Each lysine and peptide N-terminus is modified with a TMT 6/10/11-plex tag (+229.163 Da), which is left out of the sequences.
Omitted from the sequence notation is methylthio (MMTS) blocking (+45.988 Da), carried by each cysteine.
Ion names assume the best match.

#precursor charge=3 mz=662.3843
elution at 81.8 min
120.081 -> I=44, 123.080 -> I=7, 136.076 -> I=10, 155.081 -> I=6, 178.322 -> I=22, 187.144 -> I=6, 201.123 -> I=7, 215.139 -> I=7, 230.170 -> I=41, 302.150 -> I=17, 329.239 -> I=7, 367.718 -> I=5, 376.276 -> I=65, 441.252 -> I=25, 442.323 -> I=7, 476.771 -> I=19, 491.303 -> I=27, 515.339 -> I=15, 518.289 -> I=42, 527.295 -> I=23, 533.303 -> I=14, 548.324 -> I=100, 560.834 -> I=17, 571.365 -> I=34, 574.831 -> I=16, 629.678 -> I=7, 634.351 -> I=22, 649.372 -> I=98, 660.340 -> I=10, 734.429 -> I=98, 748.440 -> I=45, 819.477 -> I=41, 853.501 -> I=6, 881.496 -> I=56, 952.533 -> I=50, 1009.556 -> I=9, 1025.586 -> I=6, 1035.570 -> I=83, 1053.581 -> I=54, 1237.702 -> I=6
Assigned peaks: 376.276 y1 +K, 491.303 y2 +D, 548.324 y3 +G, 649.372 y4 +T, 748.440 y5 +V, 819.477 y6 +A, 329.239 b1 +V, 442.323 b2 +I, 571.365 b3 +Q[+0.9840], 734.429 b4 +Y, 881.496 b5 +F, 952.533 b6 +A, 1053.581 b7 +T, 1237.702 b9 +IA, 1035.570 b7-H2O, 853.501 a5, 1025.586 a7, 187.144 int(TI-CO), 201.123 int(VT), 215.139 int(TI), 120.081 imm(F), 136.076 imm(Y), 230.170 cleaved tag
Best match: VIQ[+0.9840]YFATIAVTGDK
Confidence in the match: 99%
Also possible: none found
PTMs: deamidation on Q3
Mass error: +1.2 ppm
Matched intensity: 76%
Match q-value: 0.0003
Neutral mass: 1984.131 Da
Stretches of unproven order: none

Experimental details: The sample was prepared from Mus musculus. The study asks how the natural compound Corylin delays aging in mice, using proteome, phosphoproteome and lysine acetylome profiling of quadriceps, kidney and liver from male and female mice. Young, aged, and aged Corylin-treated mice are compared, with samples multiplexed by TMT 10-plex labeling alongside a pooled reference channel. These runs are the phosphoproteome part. Enzyme used for proteolysis: trypsin. Instrument = Orbitrap Fusion Lumos.